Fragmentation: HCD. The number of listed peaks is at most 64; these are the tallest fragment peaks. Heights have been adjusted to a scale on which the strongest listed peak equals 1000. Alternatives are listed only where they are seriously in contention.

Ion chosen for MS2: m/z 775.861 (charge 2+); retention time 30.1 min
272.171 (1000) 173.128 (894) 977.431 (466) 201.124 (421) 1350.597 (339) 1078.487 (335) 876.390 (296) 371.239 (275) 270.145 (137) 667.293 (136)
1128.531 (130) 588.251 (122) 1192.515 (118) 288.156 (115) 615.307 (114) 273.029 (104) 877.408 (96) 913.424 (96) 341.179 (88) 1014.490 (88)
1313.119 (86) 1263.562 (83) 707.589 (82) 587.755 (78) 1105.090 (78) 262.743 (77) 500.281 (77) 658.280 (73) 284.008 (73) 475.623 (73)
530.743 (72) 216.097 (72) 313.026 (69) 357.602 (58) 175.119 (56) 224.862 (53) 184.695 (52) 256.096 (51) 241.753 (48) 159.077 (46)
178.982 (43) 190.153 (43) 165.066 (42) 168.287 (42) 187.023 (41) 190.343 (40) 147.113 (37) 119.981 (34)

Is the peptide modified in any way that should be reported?
Yes, list oxidation on M9.

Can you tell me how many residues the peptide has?
14 residues.

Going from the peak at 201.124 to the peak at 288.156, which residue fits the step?
The gap equals 87.032 and corresponds to serine (S), which has a residue mass of 87.032.

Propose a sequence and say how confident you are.
1. TVSANTTNM(ox)DEVPR (secure, 99%)

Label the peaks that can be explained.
{"y1": 175.12, "y2": 272.17, "y3": 371.24, "y4": 500.28, "y5": 615.31, "y7": 876.39, "y8": 977.43, "y9": 1078.49, "y10": 1192.52, "y11": 1263.56, "y12": 1350.60, "b2": 201.12, "b3": 288.16, "y9-CH4SO": 1014.49, "y9-H2O²⁺": 530.74, "y10-CH4SO": 1128.53, "y10-H2O²⁺": 587.76, "y10-NH3²⁺": 588.25, "y12-NH3²⁺": 667.29, "b3-H2O": 270.15, "b4-H2O": 341.18, "a2": 173.13, "internal SA": 159.08, "internal NT": 216.10}

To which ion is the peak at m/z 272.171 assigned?
m/z 272.171 = y2; the last 2 residues (PR), charge 1+.